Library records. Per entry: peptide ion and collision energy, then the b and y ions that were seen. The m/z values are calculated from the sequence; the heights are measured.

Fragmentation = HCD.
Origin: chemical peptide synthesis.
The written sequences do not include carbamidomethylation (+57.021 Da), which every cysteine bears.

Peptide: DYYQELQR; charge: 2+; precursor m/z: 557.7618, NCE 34
<peak mz="175.119" i="53.3"/> y1
<peak mz="279.098" i="48.1"/> b2
<peak mz="303.178" i="25.3"/> y2
<peak mz="337.185" i="2.4"/> y5²⁺
<peak mz="416.262" i="47.3"/> y3
<peak mz="418.717" i="8.4"/> y6²⁺
<peak mz="442.161" i="6.2"/> b3
<peak mz="545.304" i="100.0"/> y4
<peak mz="570.219" i="0.9"/> b4
<peak mz="673.363" i="91.0"/> y5
<peak mz="699.262" i="2.3"/> b5
<peak mz="836.426" i="91.7"/> y6

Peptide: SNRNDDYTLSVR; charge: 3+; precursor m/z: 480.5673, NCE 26
<peak mz="175.119" i="7.9"/> y1
<peak mz="202.082" i="2.5"/> b2
<peak mz="237.655" i="4.4"/> y4²⁺
<peak mz="274.187" i="6.8"/> y2
<peak mz="288.179" i="4.2"/> y5²⁺
<peak mz="294.130" i="3.1"/> b5²⁺
<peak mz="351.644" i="13.9"/> b6²⁺
<peak mz="358.183" i="1.3"/> b3
<peak mz="361.219" i="77.9"/> y3
<peak mz="369.711" i="2.7"/> y6²⁺
<peak mz="433.175" i="6.3"/> b7²⁺
<peak mz="472.226" i="4.8"/> b4
<peak mz="474.303" i="100.0"/> y4
<peak mz="483.699" i="12.3"/> b8²⁺
<peak mz="575.351" i="85.9"/> y5
<peak mz="587.253" i="9.5"/> b5
<peak mz="619.810" i="4.6"/> y10²⁺
<peak mz="676.831" i="3.2"/> y11²⁺
<peak mz="702.280" i="72.5"/> b6
<peak mz="738.414" i="16.3"/> y6
<peak mz="853.441" i="2.7"/> y7
<peak mz="865.344" i="31.9"/> b7
<peak mz="966.391" i="14.9"/> b8

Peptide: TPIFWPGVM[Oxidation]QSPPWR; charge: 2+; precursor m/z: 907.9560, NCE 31
<peak mz="175.119" i="4.9"/> y1
<peak mz="199.108" i="19.3"/> b2
<peak mz="312.192" i="42.9"/> b3
<peak mz="458.251" i="4.0"/> y3
<peak mz="459.260" i="63.7"/> b4
<peak mz="555.304" i="30.0"/> y4
<peak mz="585.790" i="35.2"/> y10²⁺
<peak mz="642.336" i="10.3"/> y5
<peak mz="645.340" i="20.6"/> b5
<peak mz="678.830" i="14.2"/> y11²⁺
<peak mz="917.430" i="10.3"/> y7
<peak mz="1073.520" i="11.0"/> y9
<peak mz="1170.572" i="100.0"/> y10
<peak mz="1356.652" i="19.0"/> y11
<peak mz="1357.661" i="16.0"/> b12
<peak mz="1503.720" i="13.6"/> y12

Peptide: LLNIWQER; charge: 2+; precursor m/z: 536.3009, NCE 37
<peak mz="175.119" i="22.9"/> y1
<peak mz="227.175" i="32.6"/> b2
<peak mz="304.162" i="7.0"/> y2
<peak mz="309.653" i="0.4"/> y4²⁺
<peak mz="341.218" i="23.1"/> b3
<peak mz="366.195" i="0.5"/> y5²⁺
<peak mz="432.220" i="19.9"/> y3
<peak mz="454.302" i="1.0"/> b4
<peak mz="618.299" i="78.7"/> y4
<peak mz="640.382" i="0.3"/> b5
<peak mz="731.383" i="31.3"/> y5
<peak mz="845.426" i="100.0"/> y6
<peak mz="897.483" i="0.2"/> b7
<peak mz="958.510" i="15.5"/> y7

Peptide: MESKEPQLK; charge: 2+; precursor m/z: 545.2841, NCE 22
<peak mz="147.113" i="21.1"/> y1
<peak mz="260.197" i="9.1"/> y2
<peak mz="261.090" i="54.2"/> b2
<peak mz="348.122" i="8.8"/> b3
<peak mz="415.243" i="100.0"/> y7²⁺
<peak mz="476.217" i="13.1"/> b4
<peak mz="479.764" i="24.5"/> y8²⁺
<peak mz="485.308" i="27.5"/> y4
<peak mz="605.260" i="26.1"/> b5
<peak mz="614.351" i="21.3"/> y5
<peak mz="742.446" i="12.6"/> y6
<peak mz="829.478" i="68.6"/> y7
<peak mz="943.455" i="18.1"/> b8
<peak mz="958.520" i="11.5"/> y8

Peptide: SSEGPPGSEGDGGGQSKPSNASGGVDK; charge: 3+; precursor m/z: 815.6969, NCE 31
<peak mz="147.113" i="12.6"/> y1
<peak mz="175.071" i="22.3"/> b2
<peak mz="262.140" i="17.9"/> y2
<peak mz="361.135" i="11.6"/> b4
<peak mz="361.208" i="5.2"/> y3
<peak mz="466.228" i="6.8"/> y10²⁺
<peak mz="475.251" i="14.2"/> y5
<peak mz="562.283" i="11.1"/> y6
<peak mz="723.353" i="14.8"/> y16²⁺
<peak mz="809.377" i="23.7"/> y18²⁺
<peak mz="873.898" i="12.0"/> y19²⁺
<peak mz="917.414" i="11.6"/> y20²⁺
<peak mz="931.448" i="91.1"/> y10
<peak mz="942.404" i="9.2"/> b21²⁺
<peak mz="945.925" i="26.1"/> y21²⁺
<peak mz="994.451" i="100.0"/> y22²⁺
<peak mz="1042.978" i="38.9"/> y23²⁺
<peak mz="1071.488" i="28.5"/> y24²⁺
<peak mz="1445.698" i="9.9"/> y16

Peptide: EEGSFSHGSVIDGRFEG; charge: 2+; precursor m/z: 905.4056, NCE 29
<peak mz="403.146" i="7.6"/> b4
<peak mz="565.273" i="81.5"/> y5
<peak mz="587.286" i="38.4"/> y11²⁺
<peak mz="630.802" i="24.0"/> y12²⁺
<peak mz="680.300" i="28.3"/> y6
<peak mz="704.336" i="8.5"/> y13²⁺
<peak mz="729.834" i="18.4"/> b14²⁺
<peak mz="747.852" i="8.9"/> y14²⁺
<peak mz="774.305" i="20.6"/> b7
<peak mz="776.363" i="44.3"/> y15²⁺
<peak mz="793.384" i="30.0"/> y7
<peak mz="803.368" i="6.3"/> b15²⁺
<peak mz="831.327" i="7.8"/> b8
<peak mz="840.884" i="18.1"/> y16²⁺
<peak mz="867.890" i="18.1"/> b16²⁺
<peak mz="892.452" i="17.6"/> y8
<peak mz="918.359" i="6.5"/> b9
<peak mz="979.484" i="21.9"/> y9
<peak mz="1017.427" i="13.0"/> b10
<peak mz="1036.506" i="100.0"/> y10
<peak mz="1130.511" i="10.0"/> b11
<peak mz="1173.565" i="52.0"/> y11
<peak mz="1245.538" i="25.6"/> b12
<peak mz="1260.597" i="37.0"/> y12
<peak mz="1407.665" i="9.9"/> y13

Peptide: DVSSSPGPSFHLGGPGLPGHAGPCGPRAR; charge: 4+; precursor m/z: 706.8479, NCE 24
<peak mz="175.119" i="2.5"/> y1
<peak mz="215.103" i="30.5"/> b2
<peak mz="302.135" i="12.7"/> b3
<peak mz="389.167" i="2.9"/> b4
<peak mz="411.540" i="2.3"/> y12³⁺
<peak mz="476.199" i="5.3"/> b5
<peak mz="616.807" i="6.6"/> y12²⁺
<peak mz="732.373" i="7.1"/> y22³⁺
<peak mz="750.386" i="2.6"/> y15²⁺
<peak mz="751.380" i="14.9"/> y23³⁺
<peak mz="783.731" i="100.0"/> y24³⁺
<peak mz="807.408" i="10.5"/> y17²⁺
<peak mz="812.742" i="27.6"/> y25³⁺
<peak mz="813.415" i="21.6"/> y7
<peak mz="841.752" i="23.5"/> y26³⁺
<peak mz="863.950" i="3.6"/> y18²⁺
<peak mz="870.763" i="74.7"/> y27³⁺
<peak mz="932.479" i="2.9"/> y19²⁺

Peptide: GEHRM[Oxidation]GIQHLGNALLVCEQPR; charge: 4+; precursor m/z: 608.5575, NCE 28
<peak mz="175.119" i="1.8"/> y1
<peak mz="272.172" i="14.4"/> y2
<peak mz="345.155" i="16.9"/> y5²⁺
<peak mz="394.690" i="15.7"/> y6²⁺
<peak mz="399.190" i="0.7"/> b7²⁺
<peak mz="400.230" i="10.6"/> y3
<peak mz="449.551" i="10.1"/> b12³⁺
<peak mz="451.232" i="5.0"/> y7²⁺
<peak mz="473.230" i="40.5"/> b13³⁺
<peak mz="510.925" i="4.8"/> b14³⁺
<peak mz="529.273" i="26.4"/> y4
<peak mz="531.749" i="2.9"/> b9²⁺
<peak mz="548.619" i="2.1"/> b15³⁺
<peak mz="588.291" i="4.5"/> b10²⁺
<peak mz="600.314" i="1.5"/> y10²⁺
<peak mz="602.321" i="2.2"/> y16³⁺
<peak mz="616.801" i="2.1"/> b11²⁺
<peak mz="673.823" i="15.9"/> b12²⁺
<peak mz="685.366" i="15.0"/> y12²⁺
<peak mz="689.304" i="91.2"/> y5
<peak mz="709.341" i="95.5"/> b13²⁺
<peak mz="765.883" i="100.0"/> b14²⁺
<peak mz="788.372" i="52.5"/> y6
<peak mz="822.425" i="66.1"/> b15²⁺
<peak mz="871.960" i="11.4"/> b16²⁺
<peak mz="901.456" i="22.1"/> y7
<peak mz="925.431" i="1.2"/> b8
<peak mz="951.975" i="1.1"/> b17²⁺
<peak mz="1014.540" i="1.1"/> y8
<peak mz="1016.496" i="0.8"/> b18²⁺

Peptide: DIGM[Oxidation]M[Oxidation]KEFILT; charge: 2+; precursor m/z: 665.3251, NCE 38
<peak mz="120.066" i="100.0"/> y1
<peak mz="229.118" i="63.0"/> b2
<peak mz="233.150" i="88.2"/> y2
<peak mz="286.140" i="46.5"/> b3
<peak mz="419.178" i="16.5"/> b7²⁺
<peak mz="433.175" i="24.6"/> b4
<peak mz="492.712" i="11.7"/> b8²⁺
<peak mz="580.211" i="18.9"/> b5
<peak mz="708.305" i="18.6"/> b6
<peak mz="837.348" i="77.7"/> b7
<peak mz="984.417" i="76.8"/> b8
<peak mz="1097.501" i="19.7"/> b9